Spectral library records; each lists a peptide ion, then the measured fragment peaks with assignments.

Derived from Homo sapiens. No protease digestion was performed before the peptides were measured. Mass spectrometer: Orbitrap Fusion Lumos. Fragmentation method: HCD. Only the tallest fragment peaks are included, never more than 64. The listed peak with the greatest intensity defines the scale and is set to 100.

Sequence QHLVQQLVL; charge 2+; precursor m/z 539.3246
110.071, 4 (immonium H) / 120.081, 7
129.102, 9 / 132.102, 12 (y1)
136.076, 19 / 178.213, 5
185.165, 8 / 207.113, 24
213.160, 5 (y2-H2O) / 231.170, 28 (y2)
235.108, 11 / 240.098, 4
243.134, 4 / 249.098, 5 (b2-NH3)
257.124, 5 (internal-QQ) / 266.125, 6 (b2)
300.061, 5 / 301.059, 5
303.671, 22 (b5²⁺) / 312.185, 18
328.194, 5 / 353.703, 9
358.695, 9 (b6-H2O²⁺) / 359.187, 18 (b6-NH3²⁺)
362.182, 5 (b3-NH3) / 367.701, 40 (b6²⁺)
374.709, 5 / 379.209, 12 (b3)
393.219, 5 / 401.733, 10
410.244, 9 / 415.236, 5 (b7-H2O²⁺)
415.732, 8 (b7-NH3²⁺) / 417.188, 11
424.243, 19 (b7²⁺) / 439.757, 4
446.263, 4 / 460.266, 4 (b4-H2O)
461.250, 8 (b4-NH3) / 478.277, 17 (b4)
493.298, 7 / 498.264, 4
564.316, 4 / 588.326, 5 (b5-H2O)
589.310, 10 (b5-NH3) / 606.336, 25 (b5)
613.344, 4 / 618.853, 6
623.360, 4 / 668.387, 4
716.385, 18 (b6-H2O) / 717.370, 29 (b6-NH3)
719.421, 6 / 730.352, 9
734.395, 100 (b6) / 748.410, 4
781.437, 13 / 819.484, 11 (a7)
829.469, 13 (b7-H2O) / 830.455, 28 (b7-NH3)
834.412, 5 / 843.436, 10
847.479, 63 (b7) / 946.547, 7 (b8)
Certainty: high

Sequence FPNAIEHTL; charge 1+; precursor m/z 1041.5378
110.071, 32 (immonium H) / 120.081, 17 (immonium F)
129.102, 19 / 171.076, 17
178.215, 16 / 212.103, 32 (internal-PN)
216.123, 9 / 217.134, 10 (a2)
226.155, 10 / 233.150, 12 (y2)
239.114, 41 (internal-HT) / 245.129, 18 (b2)
249.098, 17 (internal-EH-H2O) / 260.113, 15
267.109, 82 (internal-EH) / 267.124, 10
283.140, 89 (internal-PNA) / 299.172, 10 (internal-NAI)
350.146, 18 (internal-EHT-H2O) / 351.203, 12
352.197, 81 (y3-H2O) / 359.171, 43 (b3)
368.157, 28 (internal-EHT) / 368.230, 19
370.208, 84 (y3) / 380.194, 15 (internal-IEH)
391.234, 10 / 396.224, 49 (internal-PNAI)
402.214, 48 (a4) / 430.209, 100 (b4)
451.232, 13 (internal-AIEH) / 463.229, 25
481.241, 72 (y4-H2O) / 498.271, 15
499.251, 46 (y4) / 514.230, 11
515.297, 69 (a5) / 525.267, 44 (internal-PNAIE)
542.295, 15 / 543.293, 41 (b5)
559.252, 10 / 594.328, 13 (y5-H2O)
612.336, 12 (y5) / 644.341, 20 (a6)
655.304, 10 (b6-NH3) / 662.321, 27 (internal-PNAIEH)
672.334, 79 (b6) / 683.373, 16 (y6)
745.358, 11 / 763.373, 17
781.401, 66 (a7) / 791.379, 11 (b7-H2O)
792.369, 10 (b7-NH3) / 809.392, 71 (b7)
866.424, 10 / 876.453, 16 (y8-H2O)
882.450, 19 (a8) / 892.431, 24 (b8-H2O)
893.416, 10 (b8-NH3) / 894.468, 24 (y8)
910.443, 54 (b8) / 928.459, 12
1005.511, 17 / 1023.525, 86 (precursor-H2O)
Certainty: high